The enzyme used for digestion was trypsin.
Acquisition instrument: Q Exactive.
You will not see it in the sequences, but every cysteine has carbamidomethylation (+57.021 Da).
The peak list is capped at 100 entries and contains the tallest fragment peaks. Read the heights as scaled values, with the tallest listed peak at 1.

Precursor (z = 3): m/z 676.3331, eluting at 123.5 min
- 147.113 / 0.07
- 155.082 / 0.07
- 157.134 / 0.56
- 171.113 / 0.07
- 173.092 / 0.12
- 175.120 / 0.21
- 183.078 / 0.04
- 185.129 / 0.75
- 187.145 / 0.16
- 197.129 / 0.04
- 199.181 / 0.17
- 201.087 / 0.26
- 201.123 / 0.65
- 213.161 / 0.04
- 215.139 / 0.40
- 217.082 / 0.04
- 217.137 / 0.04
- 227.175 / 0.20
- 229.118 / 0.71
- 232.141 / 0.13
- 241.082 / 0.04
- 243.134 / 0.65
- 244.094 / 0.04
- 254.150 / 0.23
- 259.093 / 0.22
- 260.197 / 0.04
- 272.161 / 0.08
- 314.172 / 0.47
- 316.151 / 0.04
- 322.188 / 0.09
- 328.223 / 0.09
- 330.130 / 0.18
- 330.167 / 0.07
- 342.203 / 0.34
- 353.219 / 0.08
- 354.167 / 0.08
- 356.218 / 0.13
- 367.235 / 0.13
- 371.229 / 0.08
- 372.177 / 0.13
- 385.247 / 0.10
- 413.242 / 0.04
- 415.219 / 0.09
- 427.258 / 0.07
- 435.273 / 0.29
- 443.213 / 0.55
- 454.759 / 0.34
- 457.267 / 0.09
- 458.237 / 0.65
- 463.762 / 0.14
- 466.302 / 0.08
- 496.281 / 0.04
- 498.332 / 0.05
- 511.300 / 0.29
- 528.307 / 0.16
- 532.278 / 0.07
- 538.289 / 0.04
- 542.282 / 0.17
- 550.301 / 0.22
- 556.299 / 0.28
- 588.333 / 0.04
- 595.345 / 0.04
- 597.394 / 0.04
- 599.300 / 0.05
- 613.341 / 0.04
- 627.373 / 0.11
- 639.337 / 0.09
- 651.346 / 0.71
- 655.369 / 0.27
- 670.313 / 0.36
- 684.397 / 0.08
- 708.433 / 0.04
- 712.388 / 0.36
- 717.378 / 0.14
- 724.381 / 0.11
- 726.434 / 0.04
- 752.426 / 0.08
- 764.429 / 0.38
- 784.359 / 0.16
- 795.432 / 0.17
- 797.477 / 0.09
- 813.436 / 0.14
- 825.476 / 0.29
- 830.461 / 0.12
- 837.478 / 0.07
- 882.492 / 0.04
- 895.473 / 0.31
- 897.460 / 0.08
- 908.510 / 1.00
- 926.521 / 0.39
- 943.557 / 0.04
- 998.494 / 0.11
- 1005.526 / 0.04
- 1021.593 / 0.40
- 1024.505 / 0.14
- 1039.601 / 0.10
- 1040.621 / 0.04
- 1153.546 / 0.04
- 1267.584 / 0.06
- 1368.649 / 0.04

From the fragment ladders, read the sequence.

The precursor at m/z 676.3331, charge 3+, has a neutral mass of 2025.977 Da.

For the y series, read from the C-terminus and start from water plus a proton (19.018):
y1 175.120: +156.102 = R
y2 322.188: +147.068 = F
y3 435.273: +113.085 = L/I
y4 550.301: +115.028 = D
y5 651.346: +101.045 = T
y6 764.429: +113.083 = L/I
y7 895.473: +131.044 = M
y8 1024.505: +129.032 = E
y9 1153.546: +129.041 = E
y10 1267.584: +114.038 = N
y11 1368.649: +101.065 = T
Step from the last y ion to MH+: 658.34 = a stretch of undetermined residues

The b-ion series, read from the N-terminus, with a start of 1.007 (one proton):
b2 229.118: +228.111 = a gap consistent with D + L/I, or E + V, or M + P
b3 342.203: +113.085 = L/I

b 342.203 plus y 1368.649 differs from the neutral mass plus two protons by 317.14 = a stretch of undetermined residues

Result: [gap 228.111]L[gap 317.14]TNEEMLTDLFR, incomplete where a mass is shown. Leu and Ile weigh the same, so both are written L.

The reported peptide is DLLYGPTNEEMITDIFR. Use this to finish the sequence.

DL accounts for the 228.111 gap (calc. 228.111).
YGP accounts for the 317.14 gap (calc. 317.138).
Whole peptide: calculated 2025.972 Da, measured 2025.977.

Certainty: 99%
Marked peaks: 175.120 is y1 | 201.123 is a2 | 229.118 is b2 | 322.188 is y2 | 330.167 is internal ITD | 342.203 is b3 | 435.273 is y3 | 550.301 is y4 | 651.346 is y5 | 764.429 is y6 | 895.473 is y7 | 1024.505 is y8 | 1153.546 is y9 | 1267.584 is y10 | 1368.649 is y11
Another precursor seems to contribute: ALEAFTAGADVASAVTDITLNPDPEGR/4 at m/z 676.09, with 185.129 is b2 | 232.141 is y2 | 314.172 is b3 | 458.237 is y4 | 532.278 is b5 | 670.313 is y6 | 784.359 is y7 | 998.494 is y9